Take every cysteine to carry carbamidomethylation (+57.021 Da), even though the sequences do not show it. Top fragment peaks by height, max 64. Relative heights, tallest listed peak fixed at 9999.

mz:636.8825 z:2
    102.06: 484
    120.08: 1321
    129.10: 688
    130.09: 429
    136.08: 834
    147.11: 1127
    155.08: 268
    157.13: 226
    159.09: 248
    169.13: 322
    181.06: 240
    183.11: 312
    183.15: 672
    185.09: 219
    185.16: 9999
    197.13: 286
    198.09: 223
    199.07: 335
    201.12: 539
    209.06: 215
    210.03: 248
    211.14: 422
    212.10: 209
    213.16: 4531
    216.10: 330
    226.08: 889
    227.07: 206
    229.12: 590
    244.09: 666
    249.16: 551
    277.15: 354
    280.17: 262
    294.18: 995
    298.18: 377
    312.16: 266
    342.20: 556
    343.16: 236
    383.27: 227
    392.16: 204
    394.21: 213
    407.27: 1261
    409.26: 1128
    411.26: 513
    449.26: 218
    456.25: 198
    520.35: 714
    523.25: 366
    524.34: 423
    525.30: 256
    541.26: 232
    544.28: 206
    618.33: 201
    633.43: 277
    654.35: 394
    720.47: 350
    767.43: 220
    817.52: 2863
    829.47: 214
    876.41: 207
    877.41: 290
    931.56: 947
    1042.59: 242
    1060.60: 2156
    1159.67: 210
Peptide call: LVENPSLILFK
Confidence in the match: 99%
Alternatives: nothing close
Mass error: +1.2 ppm; Backbone bonds with an ion: 10 of 10; Precursor neutral mass: 1271.750 Da; Cleavage: one end was not made by the enzyme; Order not fixed by the main ion series: none
Peak labels: 102.06 -> imm E, 120.08 -> imm F, 129.10 -> y1-H2O+, 130.09 -> y1-NH3+, 147.11 -> y1+, 183.11 -> internal SL-H2O, 185.09 -> internal PS, 185.16 -> a2+, 201.12 -> internal SL, 212.10 -> internal NP, 213.16 -> b2+, 216.10 -> internal EN-CO, 226.08 -> internal EN-H2O, 229.12 -> internal VE, 244.09 -> internal EN, 277.15 -> y2-NH3+, 280.17 -> internal PSL-H2O, 294.18 -> y2+, 298.18 -> internal PSL, 342.20 -> b3+, 343.16 -> internal VEN, 407.27 -> y3+, 409.26 -> y7++, 411.26 -> internal PSLI, 456.25 -> b4+, 520.35 -> y4+, 524.34 -> internal PSLIL, 633.43 -> y5+, 720.47 -> y6+, 817.52 -> y7+, 931.56 -> y8+, 1042.59 -> y9-H2O+, 1060.60 -> y9+, 1159.67 -> y10+

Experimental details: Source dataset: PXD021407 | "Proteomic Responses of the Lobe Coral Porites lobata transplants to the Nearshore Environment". Species: Porites lobata. Sample conditions: material: coral fragment; extract: host S9 post-mitochondrial protein fraction, tryptic digest. Enzyme used for proteolysis: trypsin. How were the spectra acquired? On Q Exactive, using HCD.